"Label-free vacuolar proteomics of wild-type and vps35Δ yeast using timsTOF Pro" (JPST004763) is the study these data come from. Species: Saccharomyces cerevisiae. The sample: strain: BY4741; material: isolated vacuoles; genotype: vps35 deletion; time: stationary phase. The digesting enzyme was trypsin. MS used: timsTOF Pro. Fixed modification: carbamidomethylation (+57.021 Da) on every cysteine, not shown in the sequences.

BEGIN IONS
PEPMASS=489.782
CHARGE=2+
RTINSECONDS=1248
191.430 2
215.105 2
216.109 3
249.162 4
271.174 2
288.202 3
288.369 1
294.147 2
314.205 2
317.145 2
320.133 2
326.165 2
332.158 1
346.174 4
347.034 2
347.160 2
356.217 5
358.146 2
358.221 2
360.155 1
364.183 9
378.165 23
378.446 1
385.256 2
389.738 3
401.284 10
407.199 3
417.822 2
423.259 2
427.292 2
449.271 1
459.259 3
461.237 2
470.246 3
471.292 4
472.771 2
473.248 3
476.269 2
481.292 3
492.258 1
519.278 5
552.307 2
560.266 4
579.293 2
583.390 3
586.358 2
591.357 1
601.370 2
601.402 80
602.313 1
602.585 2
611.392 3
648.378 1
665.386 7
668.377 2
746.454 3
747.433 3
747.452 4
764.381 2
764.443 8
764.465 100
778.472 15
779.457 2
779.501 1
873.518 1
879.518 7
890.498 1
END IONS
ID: DVYLSLLR (0.98)
Backbone bonds with an ion: 4 of 7 | Taxon: Saccharomyces cerevisiae
Ions assigned: [(288.202, "y(2) +LR"), (401.284, "y(3) +L"), (601.402, "y(5) +LS"), (764.465, "y(6) +Y"), (215.105, "b(2) +DV"), (378.165, "b(3) +Y"), (271.174, "y(2)-NH3"), (471.292, "y(4)-NH3"), (583.390, "y(5)-H2O"), (746.454, "y(6)-H2O"), (747.433, "y(6)-NH3"), (360.155, "b(3)-H2O"), (560.266, "b(5)-H2O"), (314.205, "internal LSL"), (346.174, "internal YLS-H2O"), (364.183, "internal YLS"), (427.292, "internal LSLL")]